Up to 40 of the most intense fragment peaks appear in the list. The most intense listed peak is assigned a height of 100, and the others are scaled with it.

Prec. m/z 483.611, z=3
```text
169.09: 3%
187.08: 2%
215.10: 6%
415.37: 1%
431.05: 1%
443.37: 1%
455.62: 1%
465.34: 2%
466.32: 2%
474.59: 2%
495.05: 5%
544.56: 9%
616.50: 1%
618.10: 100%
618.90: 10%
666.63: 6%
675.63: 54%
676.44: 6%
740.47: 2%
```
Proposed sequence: VDFVQMLDILKK (near certain, 99%)
Modifications: none
Formula: C67H113N15O18S
Monoisotopic mass: 1447.8109 Da
Explained intensity: 85%
Bond coverage: 4 of 11
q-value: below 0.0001
Observed mass: 1447.811 Da
Residues the ladder does not order: Q5-K12
Identified fragments:
| m/z | ion |
|---|---|
| 618.10 | y10++ |
| 675.63 | y11++ |
| 544.56 | y9++ |
| 215.10 | b2+ |
| 666.63 | y11-H2O++ |
| 495.05 | y8++ |
| 187.08 | a2+ |

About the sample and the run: The sample material stems from Magallana gigas. Experimental condition: material: gill mitochondria; extract: phosphoprotein-enriched mitochondrial proteins. The digest was prepared with trypsin. Fragment tolerance: 0.5 m/z.